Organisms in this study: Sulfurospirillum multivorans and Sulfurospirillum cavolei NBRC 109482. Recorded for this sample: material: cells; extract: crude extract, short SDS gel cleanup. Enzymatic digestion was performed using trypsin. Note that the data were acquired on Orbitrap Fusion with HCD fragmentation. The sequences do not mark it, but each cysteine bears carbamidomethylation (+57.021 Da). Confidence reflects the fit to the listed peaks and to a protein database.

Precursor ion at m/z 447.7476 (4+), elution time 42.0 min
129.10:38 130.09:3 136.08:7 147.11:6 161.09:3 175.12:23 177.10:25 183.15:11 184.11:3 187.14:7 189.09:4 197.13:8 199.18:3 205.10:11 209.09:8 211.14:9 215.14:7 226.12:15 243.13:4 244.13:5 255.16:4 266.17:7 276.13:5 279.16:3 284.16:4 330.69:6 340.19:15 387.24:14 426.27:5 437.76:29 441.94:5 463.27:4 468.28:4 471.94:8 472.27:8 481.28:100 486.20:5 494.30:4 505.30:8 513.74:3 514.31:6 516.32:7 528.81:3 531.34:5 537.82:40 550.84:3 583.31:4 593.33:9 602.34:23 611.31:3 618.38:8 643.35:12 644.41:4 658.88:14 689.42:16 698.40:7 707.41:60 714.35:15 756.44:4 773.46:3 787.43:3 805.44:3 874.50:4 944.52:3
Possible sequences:
- MDKPLEISTIETVRR (almost certain)
Formula: C76H134N22O25S
Calculated monoisotopic mass: 1786.9611 Da
Intensity explained: 68%
Bonds covered: 10 of 14
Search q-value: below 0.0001
Species: Sulfurospirillum multivorans
Order taken from the database: M1-K3, T12-R14
Peak labels:
129.10 38 unknown
130.09 3 unknown
136.08 7 unknown
147.11 6 unknown
161.09 3 int(ST-28)
175.12 23 y1
177.10 25 unknown
183.15 11 int(PL-28)
184.11 3 unknown
187.14 7 int(TI-28)
189.09 4 int(ST)
197.13 8 int(TI-18)
199.18 3 unknown
205.10 11 unknown
209.09 8 unknown
211.14 9 int(PL)
215.14 7 int(TI)
226.12 15 unknown
243.13 4 int(LE)
244.13 5 int(DK)
255.16 4 unknown
266.17 7 y4(2+)
276.13 5 unknown
279.16 3 unknown
284.16 4 unknown
330.69 6 y5(2+)
340.19 15 int(PLE)
387.24 14 y6(2+)
426.27 5 unknown
437.76 29 y7(2+)
441.94 5 unknown
463.27 4 unknown
468.28 4 int(KPLE)
471.94 8 y12(3+)
472.27 8 y8-18(2+)
481.28 100 y8(2+)
486.20 5 unknown
494.30 4 unknown
505.30 8 unknown
513.74 3 unknown
514.31 6 y4-17
516.32 7 unknown
528.81 3 y9-18(2+)
531.34 5 y4
537.82 40 y9(2+)
550.84 3 unknown
583.31 4 unknown
593.33 9 y10-18(2+)
602.34 23 y10(2+)
611.31 3 unknown
618.38 8 unknown
643.35 12 y5-17
644.41 4 unknown
658.88 14 y11(2+)
689.42 16 unknown
698.40 7 y12-18(2+)
707.41 60 y12(2+)
714.35 15 b6
756.44 4 y6-17
773.46 3 y6
787.43 3 unknown
805.44 3 unknown
874.50 4 unknown
944.52 3 y8-17